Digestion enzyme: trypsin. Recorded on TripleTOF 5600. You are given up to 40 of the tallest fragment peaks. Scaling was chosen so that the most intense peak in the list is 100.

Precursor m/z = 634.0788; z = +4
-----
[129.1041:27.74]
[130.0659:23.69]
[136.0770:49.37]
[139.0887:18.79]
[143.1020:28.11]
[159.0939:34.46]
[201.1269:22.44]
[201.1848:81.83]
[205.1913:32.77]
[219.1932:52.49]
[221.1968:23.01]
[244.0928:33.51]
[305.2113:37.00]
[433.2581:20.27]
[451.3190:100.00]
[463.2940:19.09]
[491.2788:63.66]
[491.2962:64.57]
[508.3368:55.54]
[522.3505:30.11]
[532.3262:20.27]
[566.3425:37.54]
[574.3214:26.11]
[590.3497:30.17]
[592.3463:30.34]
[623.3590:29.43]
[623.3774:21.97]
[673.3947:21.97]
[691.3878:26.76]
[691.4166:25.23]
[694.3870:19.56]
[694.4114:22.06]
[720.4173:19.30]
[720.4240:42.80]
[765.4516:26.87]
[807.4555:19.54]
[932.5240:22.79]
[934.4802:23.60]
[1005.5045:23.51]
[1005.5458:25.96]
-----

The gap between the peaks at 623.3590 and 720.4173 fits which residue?
gap=97.0583; residue=proline (P); residue mass=97.0528

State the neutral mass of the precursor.
Taking the proton mass 1.00728 off the m/z and then multiplying by 4 gives 2532.286 Da.

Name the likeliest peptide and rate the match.
(+304.21)-WTVGEGALNEFAFSPDGK(+304.21)
Reliability: 99%

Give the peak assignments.
imm(W) = 159.0939 | int. GEG = 244.0928 | cleaved tag = 305.2113 | y1 = 451.3190 | a1 = 463.2940 | b1 = 491.2962 | y2 = 508.3368 | b2-H2O = 574.3214 | b2 = 592.3463 | y3 = 623.3590 | b3-H2O = 673.3947 | b3 = 691.4166 | y4 = 720.4173 | y5 = 807.4555 | b6 = 934.4802 | b7 = 1005.5458